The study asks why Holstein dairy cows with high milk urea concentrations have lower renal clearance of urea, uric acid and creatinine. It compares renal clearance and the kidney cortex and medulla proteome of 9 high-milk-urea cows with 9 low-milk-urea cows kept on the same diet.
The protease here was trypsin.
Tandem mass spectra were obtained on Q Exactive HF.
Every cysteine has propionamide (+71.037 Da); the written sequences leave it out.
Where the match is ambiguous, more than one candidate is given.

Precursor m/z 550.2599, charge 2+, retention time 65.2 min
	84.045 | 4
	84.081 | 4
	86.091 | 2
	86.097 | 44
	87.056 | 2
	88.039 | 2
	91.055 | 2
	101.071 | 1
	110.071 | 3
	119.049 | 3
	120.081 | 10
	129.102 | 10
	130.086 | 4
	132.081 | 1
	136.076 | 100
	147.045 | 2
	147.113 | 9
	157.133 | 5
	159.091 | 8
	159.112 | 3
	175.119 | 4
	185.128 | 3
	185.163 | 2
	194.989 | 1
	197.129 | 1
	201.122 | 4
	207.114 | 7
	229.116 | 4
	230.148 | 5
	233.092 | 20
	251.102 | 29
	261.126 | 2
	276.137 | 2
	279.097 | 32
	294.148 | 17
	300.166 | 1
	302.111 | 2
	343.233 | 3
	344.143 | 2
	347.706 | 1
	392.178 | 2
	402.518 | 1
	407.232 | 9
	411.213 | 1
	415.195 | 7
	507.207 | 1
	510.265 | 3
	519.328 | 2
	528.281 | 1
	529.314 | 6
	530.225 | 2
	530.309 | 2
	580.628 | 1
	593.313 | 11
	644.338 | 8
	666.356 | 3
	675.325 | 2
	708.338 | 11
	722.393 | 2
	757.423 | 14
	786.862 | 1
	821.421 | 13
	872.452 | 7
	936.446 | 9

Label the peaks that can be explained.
[(147.11, "y1"), (294.15, "y2"), (407.23, "y3"), (593.31, "y4"), (708.34, "y5"), (821.42, "y6"), (411.21, "y6++"), (936.45, "y7"), (279.10, "b2"), (392.18, "b3"), (507.21, "b4"), (129.10, "y1-H2O"), (130.09, "y1-NH3"), (230.15, "y2-CH4SO"), (276.14, "y2-H2O"), (343.23, "y3-CH4SO"), (529.31, "y4-CH4SO"), (644.34, "y5-CH4SO"), (757.42, "y6-CH4SO"), (872.45, "y7-CH4SO"), (251.10, "a2"), (201.12, "int(DL-CO)"), (229.12, "int(DL)"), (261.13, "int(LM[+15.9949])"), (302.11, "int(DW)"), (344.14, "int(DLD)"), (415.20, "int(LDW)"), (528.28, "int(LDWL)"), (530.23, "int(DLDW)"), (84.08, "K-NH3 immonium"), (86.10, "L/I immonium"), (88.04, "D immonium"), (136.08, "Y immonium"), (159.09, "W immonium")]

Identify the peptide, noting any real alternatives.
1. YDLDWLM[+15.9949]K, 0.99

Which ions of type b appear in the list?
b2, b3 and b4.

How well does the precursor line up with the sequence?
A theoretical m/z of 550.2601 puts the error at -0.3 ppm.

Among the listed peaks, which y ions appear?
y1, y2, y3, y4, y5, y6 and y7.